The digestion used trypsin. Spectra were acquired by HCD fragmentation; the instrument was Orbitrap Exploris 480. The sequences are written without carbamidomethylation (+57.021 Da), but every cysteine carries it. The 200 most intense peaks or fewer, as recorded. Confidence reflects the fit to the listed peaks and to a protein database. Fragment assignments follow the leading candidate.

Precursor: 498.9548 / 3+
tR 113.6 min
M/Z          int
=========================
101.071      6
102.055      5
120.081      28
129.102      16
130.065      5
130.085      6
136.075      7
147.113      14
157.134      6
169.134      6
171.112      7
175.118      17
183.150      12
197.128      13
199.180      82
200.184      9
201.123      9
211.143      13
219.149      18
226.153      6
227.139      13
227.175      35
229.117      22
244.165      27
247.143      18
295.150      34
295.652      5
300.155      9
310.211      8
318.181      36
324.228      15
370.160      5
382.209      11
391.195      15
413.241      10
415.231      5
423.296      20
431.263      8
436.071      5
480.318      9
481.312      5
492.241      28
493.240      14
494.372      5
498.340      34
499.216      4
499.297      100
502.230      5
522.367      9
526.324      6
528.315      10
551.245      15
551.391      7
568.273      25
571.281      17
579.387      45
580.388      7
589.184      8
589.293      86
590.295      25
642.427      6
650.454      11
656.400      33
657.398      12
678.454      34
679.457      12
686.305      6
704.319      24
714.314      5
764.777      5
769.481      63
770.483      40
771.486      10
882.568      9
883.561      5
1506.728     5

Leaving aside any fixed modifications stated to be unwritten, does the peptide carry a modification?
No.

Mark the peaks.
a2 169.134, y1 175.118, b2 197.128, y5++ 295.150, y5++ M+1 295.652, int(PTT) 300.155, b3 310.211, int(PLI) 324.228, y3 391.195, b4 423.296, int(PLIVG) 480.318, y4 492.241, y4 M+1 493.240, a5 494.372, b5 522.367, a6 551.391, y5-H2O 571.281, b6 579.387, b6 M+1 580.388, y5 589.293, y5 M+1 590.295, b7 678.454, b7 M+1 679.457, y6-H2O 686.305, y6 704.319

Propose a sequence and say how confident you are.
VPLIVGVIDPTTDR, almost certain

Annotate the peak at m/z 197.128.
At m/z 197.128: b2, corresponding to the first 2 residues (VP), charge 1+.